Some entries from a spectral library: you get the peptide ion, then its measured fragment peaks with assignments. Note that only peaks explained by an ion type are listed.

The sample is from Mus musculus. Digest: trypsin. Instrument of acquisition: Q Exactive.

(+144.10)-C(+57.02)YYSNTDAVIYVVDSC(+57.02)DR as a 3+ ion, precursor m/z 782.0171
133.043=66 "Imm-C(cam)"
136.076=100 "Imm-Y"
145.108=63 "intact tag"
175.119=91 "y1+"
305.140=19 "b1+"
468.203=19 "b2+"
537.207=79 "y4+"
631.268=37 "b3+"
652.239=30 "y5+"
700.289=20 "b4-H2O+"
751.302=55 "y6+"
832.346=21 "b5+"
850.371=42 "y7+"
1013.434=51 "y8+"
1048.415=39 "b7+"
1119.450=47 "b8+"
Estimated confidence: 0.99

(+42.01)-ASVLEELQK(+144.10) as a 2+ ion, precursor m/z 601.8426
102.055=4 "Imm-E"
145.109=14 "intact tag"
159.113=14 "internal SV-CO"
183.077=11 "b2-H2O+"
187.108=7 "internal SV"
201.087=22 "b2+"
215.139=10 "internal LE-CO"
241.082=3 "internal EE-H2O"
243.134=19 "internal LE"
259.092=7 "internal EE"
272.160=15 "a3+"
282.145=73 "b3-H2O+"
291.215=100 "y1+"
300.155=60 "b3+"
372.177=13 "internal LEE"
401.264=15 "y2-H2O+"
402.246=34 "y2-NH3+"
413.239=18 "b4+"
419.273=30 "y2+"
532.358=39 "y3+"
542.283=5 "b5+"
643.391=10 "y4-H2O+"
661.401=36 "y4+"
772.435=15 "y5-H2O+"
790.444=51 "y5+"
903.528=43 "y6+"
Estimated confidence: 0.99

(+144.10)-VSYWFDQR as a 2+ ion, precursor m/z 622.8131
120.081=22 "Imm-F"
136.076=22 "Imm-Y"
145.108=81 "intact tag"
158.093=7 "y1-NH3+"
159.092=12 "Imm-W"
175.119=30 "y1+"
216.182=8 "a1+"
244.178=9 "b1+"
286.151=15 "y2-NH3+"
303.178=100 "y2+"
331.210=7 "b2+"
466.279=12 "a3+"
476.263=6 "b3-H2O+"
494.274=15 "b3+"
751.352=9 "y5+"
914.415=6 "y6+"
942.448=6 "b6+"
1001.449=30 "y7+"
Estimated confidence: 0.99

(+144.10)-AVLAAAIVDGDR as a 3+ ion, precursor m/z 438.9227
145.108=100 "intact tag"
158.092=18 "y1-NH3+"
175.119=77 "y1+"
287.219=10 "a2+"
315.215=50 "b2+"
347.167=57 "y3+"
400.303=16 "a3+"
428.299=54 "b3+"
462.195=31 "y4+"
499.337=65 "b4+"
561.260=42 "y5+"
570.373=61 "b5+"
641.410=16 "b6+"
Estimated confidence: 0.99

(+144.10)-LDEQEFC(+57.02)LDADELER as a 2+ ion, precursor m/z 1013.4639
120.081=12 "Imm-F"
133.043=13 "Imm-C(cam)"
145.109=68 "intact tag"
158.092=17 "y1-NH3+"
175.119=100 "y1+"
230.197=19 "a1+"
243.134=9 "internal EL"
245.077=9 "internal DE"
258.107=10 "internal EQ"
258.194=17 "b1+"
287.135=11 "y2-NH3+"
302.097=12 "internal DAD"
316.114=13 "internal ADE"
373.219=75 "b2+"
389.150=19 "internal C(+57.02)LD"
400.218=15 "y3-NH3+"
417.246=32 "y3+"
474.268=21 "a3+"
502.263=51 "b3+"
528.280=13 "y4-H2O+"
546.288=90 "y4+"
602.327=12 "a4+"
630.322=50 "b4+"
731.366=10 "a5+"
732.353=88 "y6+"
759.364=56 "b5+"
847.376=14 "y7+"
906.431=17 "b6+"
960.461=15 "y8+"
1120.496=24 "y9+"
1267.558=19 "y10+"
1396.612=9 "y11+"
Estimated confidence: 0.99

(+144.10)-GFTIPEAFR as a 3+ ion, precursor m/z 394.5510
102.055=5 "Imm-E"
120.081=43 "Imm-F"
145.108=33 "intact tag"
158.092=20 "y1-NH3+"
174.134=9 "a1+"
175.119=58 "y1+"
191.117=17 "internal AF-CO"
199.108=30 "internal PE-CO"
201.087=5 "internal EA"
202.130=44 "b1+"
219.113=9 "internal AF"
227.103=31 "internal PE"
298.140=20 "internal PEA"
305.160=26 "y2-NH3+"
310.162=8 "y5++"
321.204=35 "a2+"
322.187=9 "y2+"
349.199=50 "b2+"
376.197=9 "y3-NH3+"
422.251=27 "a3+"
432.236=100 "b3-H2O+"
450.247=37 "b3+"
504.256=15 "y4-H2O+"
522.267=71 "y4+"
602.295=6 "y5-NH3+"
619.320=71 "y5+"
Estimated confidence: 0.99